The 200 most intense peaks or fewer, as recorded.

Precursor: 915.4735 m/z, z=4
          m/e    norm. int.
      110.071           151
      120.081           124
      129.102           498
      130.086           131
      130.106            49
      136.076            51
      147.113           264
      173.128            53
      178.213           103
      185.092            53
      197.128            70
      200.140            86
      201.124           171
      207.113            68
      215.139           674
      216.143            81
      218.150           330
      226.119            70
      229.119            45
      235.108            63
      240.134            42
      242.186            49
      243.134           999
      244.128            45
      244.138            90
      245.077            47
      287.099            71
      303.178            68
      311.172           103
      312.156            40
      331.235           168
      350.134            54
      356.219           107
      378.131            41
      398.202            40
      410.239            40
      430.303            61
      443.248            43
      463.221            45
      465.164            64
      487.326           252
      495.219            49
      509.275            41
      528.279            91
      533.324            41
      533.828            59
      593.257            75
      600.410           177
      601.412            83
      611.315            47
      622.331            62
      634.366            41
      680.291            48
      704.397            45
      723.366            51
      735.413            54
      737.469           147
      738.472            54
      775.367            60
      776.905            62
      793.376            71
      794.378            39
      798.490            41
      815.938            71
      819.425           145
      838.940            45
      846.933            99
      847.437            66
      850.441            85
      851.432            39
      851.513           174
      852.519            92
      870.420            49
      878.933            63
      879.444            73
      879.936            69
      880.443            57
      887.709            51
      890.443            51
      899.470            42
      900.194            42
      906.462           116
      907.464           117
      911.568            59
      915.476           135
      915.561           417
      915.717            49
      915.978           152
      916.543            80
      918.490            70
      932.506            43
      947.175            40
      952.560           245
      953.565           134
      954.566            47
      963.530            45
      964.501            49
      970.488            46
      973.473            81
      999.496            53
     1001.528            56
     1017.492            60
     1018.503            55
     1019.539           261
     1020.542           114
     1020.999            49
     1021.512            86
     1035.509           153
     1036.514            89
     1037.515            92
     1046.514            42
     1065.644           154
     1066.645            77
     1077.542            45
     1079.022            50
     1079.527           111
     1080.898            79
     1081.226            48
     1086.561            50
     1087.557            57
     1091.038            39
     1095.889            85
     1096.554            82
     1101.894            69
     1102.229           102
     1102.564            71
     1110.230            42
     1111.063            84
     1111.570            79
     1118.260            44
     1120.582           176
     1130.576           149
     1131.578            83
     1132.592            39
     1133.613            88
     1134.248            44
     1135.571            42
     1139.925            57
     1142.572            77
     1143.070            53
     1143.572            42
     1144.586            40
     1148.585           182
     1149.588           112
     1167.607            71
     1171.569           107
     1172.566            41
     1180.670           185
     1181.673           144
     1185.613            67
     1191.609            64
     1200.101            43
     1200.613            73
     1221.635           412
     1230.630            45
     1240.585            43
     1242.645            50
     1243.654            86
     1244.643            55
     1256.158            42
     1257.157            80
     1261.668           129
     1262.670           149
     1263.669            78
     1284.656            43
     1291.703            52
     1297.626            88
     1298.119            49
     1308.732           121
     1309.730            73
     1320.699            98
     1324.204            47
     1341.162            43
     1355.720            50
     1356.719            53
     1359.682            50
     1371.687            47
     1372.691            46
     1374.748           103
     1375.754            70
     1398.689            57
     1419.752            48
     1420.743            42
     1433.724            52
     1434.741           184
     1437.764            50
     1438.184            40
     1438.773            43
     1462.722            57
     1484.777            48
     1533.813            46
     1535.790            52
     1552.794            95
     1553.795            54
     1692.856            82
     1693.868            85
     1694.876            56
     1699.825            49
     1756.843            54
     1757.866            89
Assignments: 147.113 y1, 218.150 y2, 331.235 y3, 430.303 y4, 487.326 y5, 600.410 y6, 737.469 y7, 851.513 y8, 952.560 y9, 1065.644 y10, 533.324 y10^2, 1180.670 y11, 1308.732 y12, 1437.764 y13, 1552.794 y14, 776.905 y14^2, 1699.825 y15, 1756.843 y16, 878.933 y16^2, 1020.999 y19^2, 1142.572 y21^2, 1355.720 y25^2, 1419.752 y26^2, 243.134 b2, 356.219 b3, 443.248 b4, 1035.509 b9, 1148.585 b10, 1261.668 b11, 1374.748 b12, 1111.063 b20^2, 129.102 y1-H2O, 130.086 y1-NH3, 200.140 y2-H2O, 201.124 y2-NH3, 1291.703 y12-NH3, 1692.856 y16-CH4SO, 846.933 y16-CH4SO^2, 870.420 y16-NH3^2, 1017.492 b9-H2O, 1130.576 b10-H2O, 1243.654 b11-H2O, 622.331 b11-H2O^2, 215.139 a2, 1120.582 a10, 207.113 SF-CO internal, 229.119 DL internal, 235.108 SF internal, 242.186 IK internal, 244.128 DK internal, 245.077 DE internal, 287.099 DNG internal, 350.134 SFD internal, 378.131 FDD internal, 463.221 ISFD internal, 465.164 SFDD internal, 110.071 Imm-H, 120.081 Imm-F, 130.106 y1-H2O M+1, 216.143 a2 M+1, 244.138 b2 M+1, 533.828 y10^2 M+1, 601.412 y6 M+1, 738.472 y7 M+1, 847.437 y16-CH4SO^2 M+1, 852.519 y8 M+1, 879.444 y16^2 M+1, 879.936 y16^2 M+2, 880.443 y16^2 M+3, 953.565 y9 M+1, 954.566 y9 M+2, 1018.503 b9-H2O M+1, 1021.512 y19^2 M+1, 1036.514 b9 M+1, 1037.515 b9 M+2, 1066.645 y10 M+1, 1111.570 b20^2 M+1, 1131.578 b10-H2O M+1, 1132.592 b10-H2O M+2, 1143.070 y21^2 M+1, 1143.572 y21^2 M+2, 1149.588 b10 M+1, 1181.673 y11 M+1, 1244.643 b11-H2O M+1, 1262.670 b11 M+1, 1263.669 b11 M+2, 1309.730 y12 M+1, 1375.754 b12 M+1, 1438.773 y13 M+1, 1553.795 y14 M+1, 1693.868 y16-CH4SO M+1, 1694.876 y16-CH4SO M+2, 1757.866 y16 M+1
Best hit: IEISFDDKSILIKDNGIGM[Oxidation]DEQDLTNHLGVIAK as its M+1 isotope, 80%; alternatively IEISFDDKSILIKDN[Deamidated]GIGM[Oxidation]DEQDLTNHLGVIAK, 10%
Observed mass: 3657.865 Da (M+1 peak)

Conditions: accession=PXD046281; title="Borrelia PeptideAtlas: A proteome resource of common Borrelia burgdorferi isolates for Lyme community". The material is from Borreliella burgdorferi. Experimental condition: run type: fraction series; strain: B31-5A4; extract: total proteome, high pH reversed-phase fractionation; fraction: fraction 5.